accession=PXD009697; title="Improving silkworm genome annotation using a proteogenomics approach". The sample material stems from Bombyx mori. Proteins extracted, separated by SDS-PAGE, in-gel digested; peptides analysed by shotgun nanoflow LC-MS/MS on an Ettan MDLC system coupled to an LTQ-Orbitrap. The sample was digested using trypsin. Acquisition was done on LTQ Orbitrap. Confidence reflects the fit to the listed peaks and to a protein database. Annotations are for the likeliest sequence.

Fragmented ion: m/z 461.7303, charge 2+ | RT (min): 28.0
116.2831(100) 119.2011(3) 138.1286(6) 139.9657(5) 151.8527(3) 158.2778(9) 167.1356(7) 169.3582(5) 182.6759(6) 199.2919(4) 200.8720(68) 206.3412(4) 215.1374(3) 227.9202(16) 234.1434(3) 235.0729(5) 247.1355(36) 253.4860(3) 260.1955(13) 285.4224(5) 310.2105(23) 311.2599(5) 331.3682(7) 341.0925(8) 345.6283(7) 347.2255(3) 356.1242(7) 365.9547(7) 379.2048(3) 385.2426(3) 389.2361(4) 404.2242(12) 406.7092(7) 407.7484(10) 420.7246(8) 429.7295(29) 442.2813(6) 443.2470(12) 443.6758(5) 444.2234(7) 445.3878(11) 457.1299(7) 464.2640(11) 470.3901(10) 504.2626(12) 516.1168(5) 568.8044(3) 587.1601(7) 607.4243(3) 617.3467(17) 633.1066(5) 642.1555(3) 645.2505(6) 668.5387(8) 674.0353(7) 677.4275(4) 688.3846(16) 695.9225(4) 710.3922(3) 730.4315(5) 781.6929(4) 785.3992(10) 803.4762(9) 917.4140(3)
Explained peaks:
260.1955	y(2)+ +LK
389.2361	y(3)+ +Q[Deamidated]
504.2626	y(4)+ +D
617.3467	y(5)+ +L
688.3846	y(6)+ +A
235.0729	b(2)+ +M[Oxidation]S
379.2048	y(7)-H2O++
645.2505	b(6)-H2O+
429.7295	prec-CH4SO++
ID: M[Oxidation]SALDQ[Deamidated]LK (80%)
Neutral mass: 921.446 Da